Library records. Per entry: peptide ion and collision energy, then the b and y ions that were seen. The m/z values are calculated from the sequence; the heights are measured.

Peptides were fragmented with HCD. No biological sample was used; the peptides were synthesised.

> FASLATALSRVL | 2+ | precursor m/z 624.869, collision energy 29
132.102	2	y1
219.113	40	b2
231.170	5	y2
306.145	35	b3
329.716	1	y6(2+)
380.240	1	y7(2+)
387.271	9	y3
415.758	1	y8(2+)
419.229	8	b4
474.303	29	y4
490.266	8	b5
509.788	10	b10(2+)
515.816	1	y10(2+)
559.322	2	b11(2+)
587.388	39	y5
591.314	3	b6
658.425	42	y6
662.351	3	b7
759.472	100	y7
775.435	2	b8
830.509	83	y8
943.594	16	y9
1018.568	8	b10
1030.625	41	y10
1101.663	5	y11
1117.636	2	b11

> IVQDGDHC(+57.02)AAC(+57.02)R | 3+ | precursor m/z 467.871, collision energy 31
175.119	22	y1
213.160	32	b2
335.150	7	y2
387.660	31	y6(2+)
406.187	19	y3
445.174	5	y7(2+)
473.685	55	y8(2+)
477.224	32	y4
531.198	51	y9(2+)
595.227	67	y10(2+)
637.254	44	y5
644.761	100	y11(2+)
774.313	26	y6
946.362	14	y8
1061.389	15	y9

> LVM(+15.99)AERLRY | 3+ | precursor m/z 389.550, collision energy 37
182.081	30	y1
213.160	15	b2
304.187	63	y4(2+)
338.182	23	y2
360.195	5	b3
368.709	15	y5(2+)
404.227	100	y6(2+)
451.266	63	y3
477.745	61	y7(2+)
527.279	35	y8(2+)
736.410	7	y5
807.447	9	y6

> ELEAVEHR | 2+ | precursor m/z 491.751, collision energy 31
175.119	37	y1
243.134	37	b2
270.648	12	y4(2+)
306.167	15	y5(2+)
312.178	50	y2
370.688	16	y6(2+)
372.177	9	b3
427.230	25	y7(2+)
441.220	76	y3
443.214	15	b4
540.289	64	y4
542.282	8	b5
611.326	100	y5
740.369	98	y6

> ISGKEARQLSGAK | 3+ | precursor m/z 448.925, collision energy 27
147.113	3	y1
201.123	5	b2
218.150	1	y2
275.171	1	y3
362.203	1	y4
371.714	1	b7(2+)
380.227	1	y7(2+)
386.240	1	b4
415.746	6	y8(2+)
435.743	1	b8(2+)
475.287	1	y5
480.267	4	y9(2+)
492.285	1	b9(2+)
515.282	1	b5
535.801	1	b10(2+)
544.315	3	y10(2+)
564.312	3	b11(2+)
572.825	38	y11(2+)
586.320	1	b6
599.831	4	b12(2+)
603.346	1	y6
616.341	100	y12(2+)
759.447	1	y7
830.484	1	y8
870.479	1	b8
959.527	1	y9

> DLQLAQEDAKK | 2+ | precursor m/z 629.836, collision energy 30
147.113	34	y1
229.118	41	b2
275.208	9	y2
346.245	12	y3
357.177	77	b3
461.272	5	y4
470.261	19	b4
515.780	29	y9(2+)
541.298	6	b5
590.314	17	y5
718.373	38	y6
789.410	100	y7
902.494	89	y8

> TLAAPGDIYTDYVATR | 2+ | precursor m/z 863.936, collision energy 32
175.119	3	y1
215.139	50	b2
276.167	3	y2
286.176	64	b3
347.204	6	y3
357.213	8	b4
446.272	3	y4
609.336	24	y5
626.314	1	b7
685.833	40	y12(2+)
721.352	8	y13(2+)
724.362	8	y6
739.398	1	b8
825.410	22	y7
988.473	40	y8
1101.557	19	y9
1216.584	8	y10
1273.606	17	y11
1370.659	100	y12
1441.696	8	y13
1512.733	9	y14

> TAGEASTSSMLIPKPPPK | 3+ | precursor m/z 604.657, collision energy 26
147.113	2	y1
173.092	38	b2
230.114	9	b3
244.166	1	y2
332.213	7	y6(2+)
341.218	2	y3
359.156	10	b4
430.193	4	b5
438.271	28	y4
517.225	1	b6
554.333	2	y10(2+)
648.373	9	y12(2+)
663.419	63	y6
691.889	30	y13(2+)
727.408	42	y14(2+)
776.503	13	y7
791.929	9	y15(2+)
820.440	100	y16(2+)
855.958	10	y17(2+)
889.587	9	y8
923.378	5	b10
1020.627	2	y9
1036.462	5	b11
1107.659	5	y10

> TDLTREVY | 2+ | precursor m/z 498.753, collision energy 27
182.081	48	y1
217.082	49	b2
281.150	5	y2
294.161	1	b5(2+)
330.166	4	b3
358.682	12	b6(2+)
390.716	4	y6(2+)
408.217	3	b7(2+)
431.214	2	b4
448.230	1	y7(2+)
566.293	12	y4
587.315	4	b5
667.341	62	y5
716.357	39	b6
780.425	100	y6
815.426	51	b7
895.452	29	y7

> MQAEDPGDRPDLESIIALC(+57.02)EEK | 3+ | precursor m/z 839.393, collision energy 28
147.113	6	y1
260.106	53	b2
331.143	18	b3
460.186	6	b4
565.229	8	y4
575.213	11	b5
678.313	6	y5
749.350	18	y6
836.932	7	y14(2+)
862.434	16	y7
922.957	4	y16(2+)
971.483	100	y17(2+)
1028.996	19	y18(2+)
1062.550	5	y9
1093.518	19	y19(2+)
1129.036	59	y20(2+)
1185.533	4	b21(2+)

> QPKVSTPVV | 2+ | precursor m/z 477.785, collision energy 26
118.086	100	y1
314.207	72	y3
369.711	64	b7(2+)
419.245	24	b8(2+)
641.362	26	b6
826.503	16	y8
837.483	30	b8

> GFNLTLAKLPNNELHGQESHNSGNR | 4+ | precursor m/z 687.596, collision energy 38
175.119	94	y1
205.097	39	b2
319.140	57	b3
342.662	9	y6(2+)
346.183	11	y3
433.215	34	y4
543.240	22	y10(2+)
547.258	63	y5
597.270	22	y16(3+)
611.769	58	y11(2+)
634.965	9	y17(3+)
646.356	48	b6
684.317	25	y6
734.375	55	b20(3+)
771.349	42	y7
789.854	16	y14(2+)
801.400	9	b22(3+)
846.875	9	y15(2+)
895.402	99	y16(2+)
900.392	36	y8
951.944	30	y17(2+)
1028.450	19	y9
1051.510	8	y19(2+)
1085.472	100	y10
1158.576	10	y21(2+)
1222.531	46	y11
1335.615	22	y12